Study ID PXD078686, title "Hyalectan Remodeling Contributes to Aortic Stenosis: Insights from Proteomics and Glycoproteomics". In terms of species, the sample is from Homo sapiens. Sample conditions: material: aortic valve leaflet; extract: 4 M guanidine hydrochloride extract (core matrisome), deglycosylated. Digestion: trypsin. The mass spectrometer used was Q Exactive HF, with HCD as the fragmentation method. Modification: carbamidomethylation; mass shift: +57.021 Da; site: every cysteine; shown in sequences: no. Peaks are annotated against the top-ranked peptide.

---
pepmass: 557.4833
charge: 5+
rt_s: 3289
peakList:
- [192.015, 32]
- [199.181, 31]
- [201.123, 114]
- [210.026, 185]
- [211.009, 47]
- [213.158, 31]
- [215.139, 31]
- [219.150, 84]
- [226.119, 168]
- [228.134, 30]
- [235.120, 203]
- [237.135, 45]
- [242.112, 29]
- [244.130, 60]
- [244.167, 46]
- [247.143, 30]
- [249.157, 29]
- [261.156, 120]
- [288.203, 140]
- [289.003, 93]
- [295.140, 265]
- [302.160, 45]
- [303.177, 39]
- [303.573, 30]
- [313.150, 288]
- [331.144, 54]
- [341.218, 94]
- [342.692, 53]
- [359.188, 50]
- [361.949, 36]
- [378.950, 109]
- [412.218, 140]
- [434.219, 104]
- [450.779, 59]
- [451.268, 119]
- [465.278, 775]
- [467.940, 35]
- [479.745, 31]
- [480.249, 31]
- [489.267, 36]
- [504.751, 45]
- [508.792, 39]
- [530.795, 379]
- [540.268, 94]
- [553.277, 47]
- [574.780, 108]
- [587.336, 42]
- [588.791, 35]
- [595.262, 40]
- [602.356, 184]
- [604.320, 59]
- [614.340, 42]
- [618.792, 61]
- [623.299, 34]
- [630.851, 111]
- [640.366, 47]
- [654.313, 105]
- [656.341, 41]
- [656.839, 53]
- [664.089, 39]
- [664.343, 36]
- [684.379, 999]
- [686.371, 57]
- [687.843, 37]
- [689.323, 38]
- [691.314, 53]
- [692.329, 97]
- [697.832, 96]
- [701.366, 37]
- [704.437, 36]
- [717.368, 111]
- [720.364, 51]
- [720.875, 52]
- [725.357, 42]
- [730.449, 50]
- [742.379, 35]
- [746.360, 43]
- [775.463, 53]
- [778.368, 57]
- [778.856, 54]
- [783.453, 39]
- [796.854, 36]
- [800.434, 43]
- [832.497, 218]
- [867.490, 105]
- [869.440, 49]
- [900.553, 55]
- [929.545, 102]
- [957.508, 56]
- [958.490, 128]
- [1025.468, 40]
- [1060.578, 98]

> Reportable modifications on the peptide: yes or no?
The answer is no.

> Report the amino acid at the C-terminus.
K = lysine.

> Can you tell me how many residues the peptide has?
Its length is 24 residues.

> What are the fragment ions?
261.16 is y2 +NK | 489.27 is y4 +EV | 602.36 is y5 +L | 730.45 is y6 +K | 900.55 is y8 +GL | 450.78 is y8^2+ | 1060.58 is y9 +C | 530.80 is y9^2+ | 587.34 is y10^2+ +L | 630.85 is y11^2+ +S | 869.44 is b7 | 618.79 is b10^2+ +HTE | 654.31 is b11^2+ +A | 697.83 is b12^2+ +S | 244.13 is y2-17 | 686.37 is y12-18^2+ | 689.32 is b12-17^2+ | 796.85 is b14-18^2+

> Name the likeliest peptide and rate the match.
1) MPHVQYIHTEASESLCGLKLEVNK [99%]

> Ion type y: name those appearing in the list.
y2, y4, y5, y6, y8, y9, y10 and y11.

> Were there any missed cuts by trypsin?
The sequence shows 1: after K19.

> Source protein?
Metalloproteinase inhibitor 3 (TIMP3, P35625), residues 76 to 99.